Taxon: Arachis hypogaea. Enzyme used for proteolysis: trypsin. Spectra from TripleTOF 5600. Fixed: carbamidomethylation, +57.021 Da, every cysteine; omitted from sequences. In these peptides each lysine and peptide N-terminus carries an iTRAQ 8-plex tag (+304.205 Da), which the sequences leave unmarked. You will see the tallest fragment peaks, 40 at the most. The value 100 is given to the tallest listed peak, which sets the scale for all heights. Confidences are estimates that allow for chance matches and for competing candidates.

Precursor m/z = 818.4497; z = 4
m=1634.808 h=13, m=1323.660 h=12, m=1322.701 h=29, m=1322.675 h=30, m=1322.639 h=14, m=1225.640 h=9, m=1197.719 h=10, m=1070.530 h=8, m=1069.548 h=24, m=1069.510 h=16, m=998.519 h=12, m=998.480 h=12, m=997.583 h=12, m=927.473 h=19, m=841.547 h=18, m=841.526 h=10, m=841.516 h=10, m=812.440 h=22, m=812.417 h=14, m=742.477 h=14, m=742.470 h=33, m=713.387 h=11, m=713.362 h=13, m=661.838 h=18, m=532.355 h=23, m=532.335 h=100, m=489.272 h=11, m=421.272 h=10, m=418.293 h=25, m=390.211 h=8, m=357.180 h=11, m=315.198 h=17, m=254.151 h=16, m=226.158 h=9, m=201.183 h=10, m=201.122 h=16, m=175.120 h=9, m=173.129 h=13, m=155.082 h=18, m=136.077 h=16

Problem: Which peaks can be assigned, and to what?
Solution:
- y1 +R, 175.120
- y3 +NT, 390.211
- y4 +V, 489.272
- y6 +SH, 713.362
- y7 +V, 812.440
- y8 +D, 927.473
- y9 +A, 998.519
- y10 +A, 1069.548
- y10+++, 357.180
- y12 +GV, 1225.640
- y13 +P, 1322.675
- y13++, 661.838
- b1 +L, 418.293
- b2 +N, 532.335
- b4 +PL, 742.477
- b5 +V, 841.547
- b7-H2O, 997.583
- b9-H2O, 1197.719
- internal PG, 155.082
- internal SL-CO, 173.129
- internal SL, 201.122
- internal PGV, 254.151
- imm Y, 136.077

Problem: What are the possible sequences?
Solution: LNPLVSSLSLYDIAGTPGVAADVSHVNTR (99%)

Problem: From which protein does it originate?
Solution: Malate dehydrogenase (Ahy_A03g014799, A0A445DYK2), residues 55 to 83.

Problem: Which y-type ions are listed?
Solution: y1, y3, y4, y6, y7, y8, y9, y10, y12 and y13.

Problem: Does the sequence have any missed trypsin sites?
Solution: No missed sites.

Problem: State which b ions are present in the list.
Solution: b1, b2, b4 and b5.